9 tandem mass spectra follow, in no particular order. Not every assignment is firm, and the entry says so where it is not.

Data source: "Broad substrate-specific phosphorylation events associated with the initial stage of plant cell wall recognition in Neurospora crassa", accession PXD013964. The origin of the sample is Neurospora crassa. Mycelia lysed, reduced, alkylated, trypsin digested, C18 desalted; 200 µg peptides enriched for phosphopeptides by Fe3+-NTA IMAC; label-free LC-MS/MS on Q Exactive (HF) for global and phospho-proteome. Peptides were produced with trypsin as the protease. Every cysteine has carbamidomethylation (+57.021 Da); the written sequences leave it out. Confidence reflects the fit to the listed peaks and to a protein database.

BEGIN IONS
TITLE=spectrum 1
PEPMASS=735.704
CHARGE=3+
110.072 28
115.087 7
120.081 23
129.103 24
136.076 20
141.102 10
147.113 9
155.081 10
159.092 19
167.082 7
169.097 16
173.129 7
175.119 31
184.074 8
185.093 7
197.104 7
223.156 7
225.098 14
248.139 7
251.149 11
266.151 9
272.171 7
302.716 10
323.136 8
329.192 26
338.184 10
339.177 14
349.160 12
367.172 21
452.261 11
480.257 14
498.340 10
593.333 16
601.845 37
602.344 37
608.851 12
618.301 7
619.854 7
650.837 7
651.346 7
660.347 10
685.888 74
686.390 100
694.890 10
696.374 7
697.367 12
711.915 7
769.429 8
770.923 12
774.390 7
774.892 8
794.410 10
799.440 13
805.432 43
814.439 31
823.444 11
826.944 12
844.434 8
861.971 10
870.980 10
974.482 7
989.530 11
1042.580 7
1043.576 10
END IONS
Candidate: AASHLSS[Phospho]PSAPLPQRPQQPR (about even, 55%) / AASHLSSPS[Phospho]APLPQRPQQPR (less likely, 30%)
Same sequence; the site is what is uncertain.
Protein: Bromodomain protein-3 (bdp-3, V5IPQ4) | Location: 570-589
Ions assigned for the first candidate:
110.072	imm. H
115.087	a2
175.119	y1
272.171	y2
339.177	a4
349.160	b4-H2O
367.172	b4
452.261	a5
480.257	b5
608.851	y10^2
770.923	y14-H3PO4^2
814.439	y15-H3PO4^2
870.980	y16-H3PO4^2
989.530	y8-NH3

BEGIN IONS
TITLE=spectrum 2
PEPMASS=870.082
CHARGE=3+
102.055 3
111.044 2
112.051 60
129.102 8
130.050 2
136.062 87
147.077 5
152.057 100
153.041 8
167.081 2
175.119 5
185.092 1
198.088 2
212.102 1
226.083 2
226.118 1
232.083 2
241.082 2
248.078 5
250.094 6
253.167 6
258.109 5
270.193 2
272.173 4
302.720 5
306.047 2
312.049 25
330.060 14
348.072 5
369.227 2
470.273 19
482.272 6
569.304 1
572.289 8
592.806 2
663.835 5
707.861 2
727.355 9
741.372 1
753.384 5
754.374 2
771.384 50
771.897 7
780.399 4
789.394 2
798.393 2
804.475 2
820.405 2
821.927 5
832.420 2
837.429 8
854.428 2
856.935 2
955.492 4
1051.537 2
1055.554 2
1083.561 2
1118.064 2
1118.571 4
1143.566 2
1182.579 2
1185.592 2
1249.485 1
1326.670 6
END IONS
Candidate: IRPDSPSTTQTPSSTRPVS[Phospho]EKEQ (highly likely, 85%)
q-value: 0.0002 | Protein: MFS phosphate transporter (NCU07375, Q7S2I7) | Location: 689-711
Ions assigned:
102.055	imm. E
130.050	y1-NH3
147.077	y1
175.119	b3-H2O^2
253.167	b2-NH3
258.109	y2-H2O
270.193	b2
482.272	b4
569.304	b5
592.806	b11^2
663.835	y12-H3PO4^2
753.384	b7
798.393	y7-H3PO4
837.429	parent-H3PO4^3
854.428	b8
856.935	b16^2
955.492	b9
1055.554	y9-H3PO4
1083.561	b10
1118.064	b21-H3PO4^2
1118.571	b21-H3PO4^2 13C
1182.579	b22-H3PO4^2
1326.670	y12-H3PO4

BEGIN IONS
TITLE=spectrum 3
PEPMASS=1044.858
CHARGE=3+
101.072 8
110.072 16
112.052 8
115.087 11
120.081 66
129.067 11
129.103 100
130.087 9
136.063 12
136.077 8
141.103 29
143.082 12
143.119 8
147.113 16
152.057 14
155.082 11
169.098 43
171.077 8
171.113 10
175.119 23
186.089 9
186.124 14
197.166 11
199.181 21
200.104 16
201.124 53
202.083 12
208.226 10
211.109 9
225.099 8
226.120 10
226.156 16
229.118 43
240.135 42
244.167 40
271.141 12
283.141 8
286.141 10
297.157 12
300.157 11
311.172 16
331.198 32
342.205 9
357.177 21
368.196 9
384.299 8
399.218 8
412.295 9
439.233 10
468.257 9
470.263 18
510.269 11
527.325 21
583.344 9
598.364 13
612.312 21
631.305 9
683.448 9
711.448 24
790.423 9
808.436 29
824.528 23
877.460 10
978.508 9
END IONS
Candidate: KLGLDAILGQSSTAVSNTDGKTS[Phospho]PVGSHSPK (highly likely, 85%)
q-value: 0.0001 | Protein: Mannose-1-phosphate guanyltransferase (NCU03548, Q1K4M0) | Location: 297-327
Ions assigned:
101.072	imm. Q
110.072	imm. H
129.103	y1-H2O
130.087	y1-NH3
141.103	b3-H2O^2
147.113	y1
226.120	y4-NH3^2
226.156	y2-H2O
244.167	y2
286.141	GLD internal
300.157	LDA internal
331.198	y3
357.177	GLDA internal
384.299	a4
412.295	b4
439.233	y9-H3PO4^2
468.257	y4
527.325	b5
583.344	b12-H2O^2
598.364	b6
612.312	y6
631.305	y12^2
683.448	a7
711.448	b7
790.423	y8-H2O
808.436	y8
824.528	b8
877.460	y9-H3PO4
978.508	y10-H3PO4

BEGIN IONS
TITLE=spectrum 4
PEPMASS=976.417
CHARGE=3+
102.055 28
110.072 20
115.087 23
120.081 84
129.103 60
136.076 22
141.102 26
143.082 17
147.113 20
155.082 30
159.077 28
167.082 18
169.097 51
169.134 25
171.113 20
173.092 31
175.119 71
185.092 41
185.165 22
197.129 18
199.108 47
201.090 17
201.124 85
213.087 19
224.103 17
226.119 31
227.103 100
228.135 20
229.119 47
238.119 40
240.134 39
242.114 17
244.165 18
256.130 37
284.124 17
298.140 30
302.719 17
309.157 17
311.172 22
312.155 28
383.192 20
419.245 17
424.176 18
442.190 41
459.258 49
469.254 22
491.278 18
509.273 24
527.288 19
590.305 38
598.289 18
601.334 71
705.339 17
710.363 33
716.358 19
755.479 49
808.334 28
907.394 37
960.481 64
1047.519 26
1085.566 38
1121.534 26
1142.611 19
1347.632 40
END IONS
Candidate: LGRAS[Phospho]QDPESCIADPETLSDDGNPFR (highly likely, 90%)
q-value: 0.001 | Protein: USP domain-containing protein (NCU00320, U9W8J1) | Location: 1408-1433
Ions assigned:
102.055	imm. E
120.081	imm. F
171.113	b2
175.119	y1
419.245	y3
590.305	y5
705.339	y6
710.363	b7-H3PO4
808.334	b7
907.394	y8
1121.534	y10
1347.632	y12

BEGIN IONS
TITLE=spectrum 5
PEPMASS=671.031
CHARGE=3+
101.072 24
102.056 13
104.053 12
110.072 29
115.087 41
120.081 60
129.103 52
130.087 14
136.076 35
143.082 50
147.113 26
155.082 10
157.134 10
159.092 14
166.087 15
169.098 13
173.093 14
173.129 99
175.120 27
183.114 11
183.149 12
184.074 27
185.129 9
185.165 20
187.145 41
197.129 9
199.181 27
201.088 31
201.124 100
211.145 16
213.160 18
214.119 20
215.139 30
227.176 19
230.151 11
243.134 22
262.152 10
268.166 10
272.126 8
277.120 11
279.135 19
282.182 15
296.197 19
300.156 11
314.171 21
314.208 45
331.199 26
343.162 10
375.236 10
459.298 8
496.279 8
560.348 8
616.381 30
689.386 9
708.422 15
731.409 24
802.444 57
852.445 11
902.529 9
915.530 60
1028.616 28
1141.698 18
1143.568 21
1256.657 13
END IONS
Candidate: AAAELVTVLGSFYETKPSK (almost certain, 99%)
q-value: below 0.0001 | Protein: U3 small nucleolar RNA-associated protein 10 (rbg-5, Q7RZM8) | Location: 608-626
Ions assigned:
102.056	imm. E
115.087	a2
120.081	imm. F
129.103	y1-H2O
130.087	y1-NH3
136.076	imm. Y
143.082	b2
147.113	y1
214.119	b3
230.151	y4^2
272.126	AAE internal
296.197	LVT-H2O internal
314.171	y3-NH3
314.208	LVT internal
331.199	y3
343.162	b4
459.298	y4
560.348	y5
689.386	y6
852.445	y7
1143.568	y10
1256.657	y11

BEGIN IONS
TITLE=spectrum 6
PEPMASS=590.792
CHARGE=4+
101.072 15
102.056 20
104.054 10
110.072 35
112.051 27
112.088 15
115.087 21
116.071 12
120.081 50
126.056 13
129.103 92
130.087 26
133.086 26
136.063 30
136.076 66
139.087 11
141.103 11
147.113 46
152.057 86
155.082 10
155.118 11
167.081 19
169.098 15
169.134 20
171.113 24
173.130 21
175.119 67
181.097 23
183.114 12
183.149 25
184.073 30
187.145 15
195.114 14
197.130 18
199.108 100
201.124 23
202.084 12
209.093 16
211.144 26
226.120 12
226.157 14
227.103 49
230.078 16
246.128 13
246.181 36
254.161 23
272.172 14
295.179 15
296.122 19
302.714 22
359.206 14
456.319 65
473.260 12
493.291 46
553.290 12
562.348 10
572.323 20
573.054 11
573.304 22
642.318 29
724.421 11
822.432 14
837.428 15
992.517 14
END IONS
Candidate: KSSIVSITTVTQTY[Phospho]EPADSPR (less likely, 20%) / KSSIVS[Phospho]ITTVTQTYEPADSPR (less likely, 15%) / KSS[Phospho]IVSITTVTQTYEPADSPR (less likely, 10%) / KSSIVSIT[Phospho]TVTQTYEPADSPR (less likely, 5%)
Same sequence; the site is what is uncertain.
Ions assigned for the first candidate:
101.072	imm. Q
102.056	imm. E
112.088	imm. R-NH3
136.076	imm. Y
175.119	y1
199.108	b2-NH3
254.161	y2-H2O
272.172	y2
359.206	y3
642.318	y6

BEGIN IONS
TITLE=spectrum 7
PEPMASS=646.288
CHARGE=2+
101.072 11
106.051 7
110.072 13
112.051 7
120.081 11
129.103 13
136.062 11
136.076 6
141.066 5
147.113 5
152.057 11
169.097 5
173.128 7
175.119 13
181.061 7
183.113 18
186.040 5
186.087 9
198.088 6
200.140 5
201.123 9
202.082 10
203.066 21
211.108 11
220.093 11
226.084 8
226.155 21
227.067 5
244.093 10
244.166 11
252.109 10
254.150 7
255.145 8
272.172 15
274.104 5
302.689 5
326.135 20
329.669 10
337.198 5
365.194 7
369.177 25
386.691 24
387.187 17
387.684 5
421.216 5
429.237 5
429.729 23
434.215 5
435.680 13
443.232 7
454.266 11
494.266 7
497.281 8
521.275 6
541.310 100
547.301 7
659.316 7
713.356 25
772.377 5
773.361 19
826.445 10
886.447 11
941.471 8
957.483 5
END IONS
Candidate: QDIS[Phospho]IHNIANS (highly likely, 90%)
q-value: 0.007 | Protein: Amidophosphoribosyltransferase (ad-7, F5HFP2) | Location: 536-546
Ions assigned:
101.072	a1
106.051	y1
110.072	imm. H
202.082	y2-H2O
203.066	y2-NH3
220.093	y2
226.084	b2-H2O
227.067	b2-NH3
244.093	b2
274.104	y3-NH3
387.187	y4-NH3
435.680	b7-H2O^2

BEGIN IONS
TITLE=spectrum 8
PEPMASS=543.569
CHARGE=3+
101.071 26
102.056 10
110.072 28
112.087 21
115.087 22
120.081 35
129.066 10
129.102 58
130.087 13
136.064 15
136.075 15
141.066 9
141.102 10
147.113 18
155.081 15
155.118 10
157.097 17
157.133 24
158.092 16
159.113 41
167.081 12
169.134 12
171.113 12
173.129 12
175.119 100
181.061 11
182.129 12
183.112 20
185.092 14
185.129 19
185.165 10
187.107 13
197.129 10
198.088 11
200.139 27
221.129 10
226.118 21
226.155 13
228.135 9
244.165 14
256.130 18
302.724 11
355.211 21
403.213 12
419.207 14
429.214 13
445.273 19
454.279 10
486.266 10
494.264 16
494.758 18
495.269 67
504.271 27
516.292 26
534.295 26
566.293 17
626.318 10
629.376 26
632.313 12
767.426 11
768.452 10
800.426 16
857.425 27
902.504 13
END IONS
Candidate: QS[Phospho]SDSGRPM[Oxidation]AIPMR (about even, 50%) / QSS[Phospho]DSGRPM[Oxidation]AIPMR (less likely, 35%)
Same sequence; the site is what is uncertain.
Protein: non-specific serine/threonine protein kinase (stk-10, V5IQP2) | Location: 219-232
Ions assigned for the first candidate:
101.071	a1
112.087	imm. R-NH3
158.092	y1-NH3
175.119	y1
198.088	b2-H3PO4
403.213	y3
494.264	y8^2
516.292	y4
534.295	y10-CH4SO^2
566.293	y10^2
767.426	y7-CH4SO

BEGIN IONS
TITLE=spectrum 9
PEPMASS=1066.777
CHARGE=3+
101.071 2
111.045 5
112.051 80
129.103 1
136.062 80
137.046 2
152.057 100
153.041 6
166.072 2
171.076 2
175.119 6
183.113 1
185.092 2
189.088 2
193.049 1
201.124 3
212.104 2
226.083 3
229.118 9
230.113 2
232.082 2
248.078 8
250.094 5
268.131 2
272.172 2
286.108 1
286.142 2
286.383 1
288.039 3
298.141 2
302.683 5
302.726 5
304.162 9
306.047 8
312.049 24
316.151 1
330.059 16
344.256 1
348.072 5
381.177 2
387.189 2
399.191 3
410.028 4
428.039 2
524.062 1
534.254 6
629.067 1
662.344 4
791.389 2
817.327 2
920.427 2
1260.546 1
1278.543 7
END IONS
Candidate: LDSTQTTTTTTTTNGNS[Phospho]DGGEDEEKTEER (about even, 45%) / LDSTQT[Phospho]TTTTTTTNGNSDGGEDEEKTEER (less likely, 5%) / LDSTQTT[Phospho]TTTTTTNGNSDGGEDEEKTEER (less likely, 5%) / LDSTQTTTTTTTT[Phospho]NGNSDGGEDEEKTEER (less likely, 5%)
Same sequence; the site is what is uncertain.
Ions assigned for the first candidate:
101.071	imm. Q
175.119	y1
201.124	a2
229.118	b2
298.141	b3-H2O
304.162	y2
316.151	b3
387.189	y6-H2O^2
399.191	b4-H2O
534.254	y4
662.344	y5
791.389	y6
817.327	y15-H3PO4^2
920.427	y7
1260.546	y11-H2O
1278.543	y11